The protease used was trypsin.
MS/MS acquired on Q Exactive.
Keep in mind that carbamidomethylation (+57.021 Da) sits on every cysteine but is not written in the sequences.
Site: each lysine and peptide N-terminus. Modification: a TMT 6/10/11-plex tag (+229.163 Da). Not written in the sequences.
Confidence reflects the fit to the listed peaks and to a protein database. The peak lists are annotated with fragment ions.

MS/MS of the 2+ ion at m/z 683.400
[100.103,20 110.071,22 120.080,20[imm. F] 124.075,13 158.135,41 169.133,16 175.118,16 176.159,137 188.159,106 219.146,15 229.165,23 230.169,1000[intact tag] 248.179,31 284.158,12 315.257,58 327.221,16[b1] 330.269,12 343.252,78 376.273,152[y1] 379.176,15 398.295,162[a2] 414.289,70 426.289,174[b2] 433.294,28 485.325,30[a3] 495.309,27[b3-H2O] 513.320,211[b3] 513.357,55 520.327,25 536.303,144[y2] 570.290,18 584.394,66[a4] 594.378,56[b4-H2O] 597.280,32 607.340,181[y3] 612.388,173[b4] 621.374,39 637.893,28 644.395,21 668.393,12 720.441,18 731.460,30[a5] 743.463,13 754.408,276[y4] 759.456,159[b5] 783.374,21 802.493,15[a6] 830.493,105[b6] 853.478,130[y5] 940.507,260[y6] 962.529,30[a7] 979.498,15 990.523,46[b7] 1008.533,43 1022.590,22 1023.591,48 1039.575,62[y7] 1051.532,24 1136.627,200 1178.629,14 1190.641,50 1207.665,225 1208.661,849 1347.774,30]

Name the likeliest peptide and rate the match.
#1 PVSVFACK - high

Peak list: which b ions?
b1, b2, b3, b4, b5, b6 and b7.

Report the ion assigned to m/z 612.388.
m/z 612.388 is b4: the first 4 residues (PVSV), charge 1+.

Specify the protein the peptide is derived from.
Glyceraldehyde-3-phosphate dehydrogenase (NEMVEDRAFT_v1g243086, A7S5Y2), residues 71 to 78.